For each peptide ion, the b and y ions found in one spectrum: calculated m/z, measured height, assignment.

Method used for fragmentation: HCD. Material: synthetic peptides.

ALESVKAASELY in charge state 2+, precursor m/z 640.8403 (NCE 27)
182.081=100 <y1>
185.128=39 <b2>
295.165=48 <y2>
314.171=11 <b3>
350.205=1 <b7^2>
385.724=1 <b8^2>
401.203=8 <b4>
424.208=2 <y3>
429.240=2 <b9^2>
493.761=17 <b10^2>
500.271=8 <b5>
511.240=3 <y4>
548.780=1 <y10^2>
550.303=4 <b11^2>
605.322=1 <y11^2>
628.366=2 <b6>
653.314=1 <y6>
699.404=9 <b7>
770.441=16 <b8>
781.409=14 <y7>
857.473=7 <b9>
880.477=5 <y8>
967.509=14 <y9>
986.515=82 <b10>
1096.552=17 <y10>
1099.599=30 <b11>

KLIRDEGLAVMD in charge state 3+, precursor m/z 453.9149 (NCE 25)
134.045=32 <y1>
265.085=18 <y2>
364.154=1 <y3>
463.277=4 <b8^2>
498.795=53 <b9^2>
548.330=100 <b10^2>
613.850=14 <b11^2>
812.462=1 <b7>
925.547=1 <b8>
996.584=8 <b9>
1095.652=4 <b10>

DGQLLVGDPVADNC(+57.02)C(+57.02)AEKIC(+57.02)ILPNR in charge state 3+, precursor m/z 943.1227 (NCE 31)
173.056=9 <b2>
175.119=6 <y1>
301.114=81 <b3>
386.215=55 <y3>
414.198=56 <b4>
499.299=30 <y4>
527.282=25 <b5>
612.383=6 <y5>
626.351=11 <b6>
683.372=3 <b7>
767.370=3 <y12^2>
772.413=24 <y6>
824.392=16 <y13^2>
881.905=9 <y14^2>
885.497=15 <y7>
917.424=24 <y15^2>
966.958=2 <y16^2>
1013.592=10 <y8>
1015.484=100 <y17^2>
1072.998=13 <y18^2>
1101.509=69 <y19^2>
1151.043=40 <y20^2>
1207.585=13 <y21^2>
1213.672=6 <y10>
1264.127=4 <y22^2>
1373.703=6 <y11>
1533.733=5 <y12>
1647.776=6 <y13>
1762.803=4 <y14>
1833.840=3 <y15>

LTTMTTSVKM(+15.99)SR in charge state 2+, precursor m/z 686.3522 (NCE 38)
175.119=91 <y1>
215.139=62 <b2>
262.151=24 <y2>
316.187=25 <b3>
362.195=16 <y6^2>
409.186=21 <y3>
463.242=60 <y8^2>
528.762=31 <y9^2>
537.281=37 <y4>
579.286=43 <y10^2>
629.810=28 <y11^2>
636.350=40 <y5>
723.382=66 <y6>
824.429=96 <y7>
925.477=100 <y8>
1056.518=29 <y9>
1157.565=38 <y10>

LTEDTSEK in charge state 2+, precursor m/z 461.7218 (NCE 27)
147.113=4 <y1>
215.139=32 <b2>
276.155=1 <y2>
363.187=4 <y3>
405.180=5 <y7^2>
464.235=12 <y4>
579.262=20 <y5>
708.305=100 <y6>
809.352=81 <y7>

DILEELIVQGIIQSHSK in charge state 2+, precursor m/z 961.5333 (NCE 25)
471.245=16 <b4>
586.294=20 <y5>
600.288=33 <b5>
699.378=28 <y6>
713.372=72 <b6>
826.456=100 <b7>
847.478=38 <y15^2>
869.484=79 <y8>
925.524=44 <b8>
997.543=57 <y9>
1096.611=95 <y10>
1110.604=19 <b10>
1209.695=63 <y11>

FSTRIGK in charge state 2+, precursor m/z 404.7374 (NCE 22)
147.113=14 <y1>
204.134=11 <y2>
235.108=28 <b2>
287.687=4 <y5^2>
317.218=5 <y3>
331.203=20 <y6^2>
473.319=6 <y4>
492.257=9 <b4>
574.367=71 <y5>
605.341=11 <b5>
661.399=100 <y6>

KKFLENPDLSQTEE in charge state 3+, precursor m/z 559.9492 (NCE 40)
129.102=27 <b2^2>
148.060=100 <y1>
257.197=10 <b2>
277.103=4 <y2>
378.151=3 <y3>
380.721=2 <b6^2>
404.266=6 <b3>
429.248=3 <b7^2>
486.761=28 <b8^2>
506.209=1 <y4>
517.350=7 <b4>
543.303=8 <b9^2>
586.819=6 <b10^2>
646.392=16 <b5>
760.435=20 <b6>
972.515=16 <b8>
1085.599=5 <b9>
1172.631=4 <b10>

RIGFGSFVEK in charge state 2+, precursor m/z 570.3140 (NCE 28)
147.113=94 <y1>
270.192=4 <b2>
276.155=84 <y2>
309.672=2 <b6^2>
327.214=2 <b3>
375.224=22 <y3>
383.206=9 <b7^2>
432.740=9 <b8^2>
474.282=4 <b4>
497.261=4 <b9^2>
522.292=5 <y4>
531.304=5 <b5>
609.324=2 <y5>
618.336=31 <b6>
666.346=3 <y6>
765.404=89 <b7>
813.414=1 <y7>
864.473=100 <b8>
870.436=4 <y8>
983.520=5 <y9>
993.515=86 <b9>

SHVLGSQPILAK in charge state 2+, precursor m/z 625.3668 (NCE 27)
147.113=6 <y1>
218.150=10 <y2>
225.098=100 <b2>
324.167=92 <b3>
331.234=11 <y3>
403.711=4 <b8^2>
437.251=25 <b4>
460.253=4 <b9^2>
494.272=6 <b5>
516.795=3 <b10^2>
541.371=15 <y5>
552.314=2 <b11^2>
581.304=3 <b6>
581.851=11 <y11^2>
669.429=3 <y6>
709.363=10 <b7>
756.461=9 <y7>
806.416=1 <b8>
813.483=54 <y8>
919.500=7 <b9>
926.567=74 <y9>
1025.635=56 <y10>
1032.584=6 <b10>
1103.621=3 <b11>

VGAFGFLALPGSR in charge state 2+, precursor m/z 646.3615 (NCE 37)
157.097=54 <b2>
175.119=11 <y1>
228.134=45 <b3>
262.151=2 <y2>
319.172=5 <y3>
375.203=2 <b4>
416.225=93 <y4>
432.224=4 <b5>
529.309=39 <y5>
579.293=2 <b6>
600.346=96 <y6>
692.377=1 <b7>
713.430=82 <y7>
860.499=38 <y8>
917.520=100 <y9>
1064.589=23 <y10>
1135.626=4 <y11>
1192.647=11 <y12>